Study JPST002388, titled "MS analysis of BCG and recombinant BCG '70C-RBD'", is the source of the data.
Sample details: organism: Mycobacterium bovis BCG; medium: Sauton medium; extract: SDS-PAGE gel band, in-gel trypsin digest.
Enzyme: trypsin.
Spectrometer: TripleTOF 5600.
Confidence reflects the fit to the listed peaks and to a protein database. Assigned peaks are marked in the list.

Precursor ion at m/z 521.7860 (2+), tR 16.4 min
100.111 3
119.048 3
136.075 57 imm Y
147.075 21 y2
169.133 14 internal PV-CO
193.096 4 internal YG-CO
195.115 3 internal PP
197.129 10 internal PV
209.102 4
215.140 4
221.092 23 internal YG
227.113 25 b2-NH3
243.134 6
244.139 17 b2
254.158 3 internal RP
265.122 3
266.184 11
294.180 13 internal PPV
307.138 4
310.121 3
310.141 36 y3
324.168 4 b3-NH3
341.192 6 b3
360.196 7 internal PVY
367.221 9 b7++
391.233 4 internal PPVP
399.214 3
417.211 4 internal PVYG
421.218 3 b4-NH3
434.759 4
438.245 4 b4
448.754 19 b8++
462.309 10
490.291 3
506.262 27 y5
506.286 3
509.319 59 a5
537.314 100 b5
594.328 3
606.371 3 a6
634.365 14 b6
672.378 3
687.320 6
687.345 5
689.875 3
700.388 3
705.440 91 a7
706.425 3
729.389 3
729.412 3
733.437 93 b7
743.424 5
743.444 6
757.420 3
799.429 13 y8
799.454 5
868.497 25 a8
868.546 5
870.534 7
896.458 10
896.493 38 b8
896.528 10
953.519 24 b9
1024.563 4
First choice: SRPPVPVYGA (confidence 0.99)
Formula: C48H75N13O13 | Precursor mass error: -3.1 ppm | Explained intensity: 84% | Backbone bonds with an ion: 8 of 9 | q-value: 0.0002 | Precursor neutral mass: 1041.557 Da